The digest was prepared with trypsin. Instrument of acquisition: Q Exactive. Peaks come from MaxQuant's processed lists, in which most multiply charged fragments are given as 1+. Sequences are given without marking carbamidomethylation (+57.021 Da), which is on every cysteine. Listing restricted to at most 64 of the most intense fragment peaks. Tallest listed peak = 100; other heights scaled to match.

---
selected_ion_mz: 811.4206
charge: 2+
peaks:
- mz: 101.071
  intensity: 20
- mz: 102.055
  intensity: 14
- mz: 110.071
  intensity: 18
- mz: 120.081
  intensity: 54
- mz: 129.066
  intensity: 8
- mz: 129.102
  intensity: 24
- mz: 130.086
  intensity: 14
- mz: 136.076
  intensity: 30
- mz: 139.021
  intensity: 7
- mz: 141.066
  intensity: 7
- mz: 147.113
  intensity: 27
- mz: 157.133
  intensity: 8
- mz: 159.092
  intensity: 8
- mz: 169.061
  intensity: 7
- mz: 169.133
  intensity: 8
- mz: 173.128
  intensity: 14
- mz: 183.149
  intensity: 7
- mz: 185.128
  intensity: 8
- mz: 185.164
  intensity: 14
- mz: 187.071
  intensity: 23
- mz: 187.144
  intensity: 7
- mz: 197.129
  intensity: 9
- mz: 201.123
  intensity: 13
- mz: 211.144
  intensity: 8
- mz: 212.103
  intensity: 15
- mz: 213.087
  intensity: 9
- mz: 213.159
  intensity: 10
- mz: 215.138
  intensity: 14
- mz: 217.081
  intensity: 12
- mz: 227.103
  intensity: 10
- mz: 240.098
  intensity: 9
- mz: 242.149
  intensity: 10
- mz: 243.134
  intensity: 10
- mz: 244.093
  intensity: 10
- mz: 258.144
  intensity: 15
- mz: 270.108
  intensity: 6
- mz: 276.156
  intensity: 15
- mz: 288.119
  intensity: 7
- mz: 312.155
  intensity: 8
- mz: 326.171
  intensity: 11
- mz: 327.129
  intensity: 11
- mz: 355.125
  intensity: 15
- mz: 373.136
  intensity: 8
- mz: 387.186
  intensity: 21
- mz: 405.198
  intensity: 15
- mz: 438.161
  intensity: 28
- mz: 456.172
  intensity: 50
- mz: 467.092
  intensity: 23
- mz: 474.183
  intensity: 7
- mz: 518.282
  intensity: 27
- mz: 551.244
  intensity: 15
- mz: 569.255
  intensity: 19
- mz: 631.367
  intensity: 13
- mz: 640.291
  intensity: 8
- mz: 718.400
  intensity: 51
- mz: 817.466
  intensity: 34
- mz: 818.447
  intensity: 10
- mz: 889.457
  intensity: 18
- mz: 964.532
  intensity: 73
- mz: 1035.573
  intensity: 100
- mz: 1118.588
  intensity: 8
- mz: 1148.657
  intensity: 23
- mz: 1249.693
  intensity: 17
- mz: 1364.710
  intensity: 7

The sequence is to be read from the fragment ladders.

Precursor neutral mass is 1620.827 Da (m/z 811.4206, charge state 2+).

The y ladder begins at 19.018 (water plus a proton) and is read from the C-terminus:
y1 147.113: +128.095 = K
y2 276.156: +129.043 = E
y3 405.198: +129.042 = E
y4 518.282: +113.084 = L/I
y5 631.367: +113.085 = L/I
y6 718.400: +87.033 = S
y7 817.466: +99.066 = V
y8 964.532: +147.066 = F
y9 1035.573: +71.041 = A
y10 1148.657: +113.084 = L/I
y11 1249.693: +101.036 = T
Remaining mass between the last y ion and MH+: 372.14 = tentatively W + W

b series, read from the N-terminus, beginning at a proton (1.007):
b? 187.071: +186.064 = possibly W, or A + D, or E + G (order not shown)
b? 373.136: +186.065 = possibly W, or A + D, or E + G (order not shown)
b? 474.183: +101.047 = T

Sequence with mass gaps: [186.064][186.065]TLAFVSLLEEK. I and L are not distinguished.

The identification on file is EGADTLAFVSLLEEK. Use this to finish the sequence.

186.064 Da is EG, whose residues add up to 186.064.
186.065 Da is AD, whose residues add up to 186.064.
Calculated mass 1620.825 Da; observed 1620.827 Da.

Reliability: high
Fragment ions:
101.071,internal GA-CO
102.055,a1
120.081,imm(F)
129.066,internal GA
129.102,y1-H2O
130.086,y1-NH3
147.113,y1
157.133,internal LA-CO
169.061,b2-H2O
173.128,internal SL-CO
185.128,internal LA
187.071,b2
187.144,internal TL-CO
197.129,internal TL-H2O
201.123,internal SL
215.138,internal TL
217.081,internal DT
240.098,b3-H2O
243.134,internal LE
244.093,internal GAD
258.144,y2-H2O
270.108,internal ADT-H2O
276.156,y2
288.119,internal ADT
355.125,b4-H2O
373.136,b4
387.186,y3-H2O
405.198,y3
456.172,b5-H2O
474.183,b5
518.282,y4
569.255,b6-H2O
631.367,y5
640.291,b7-H2O
718.400,y6
817.466,y7
964.532,y8
1035.573,y9
1148.657,y10
1249.693,y11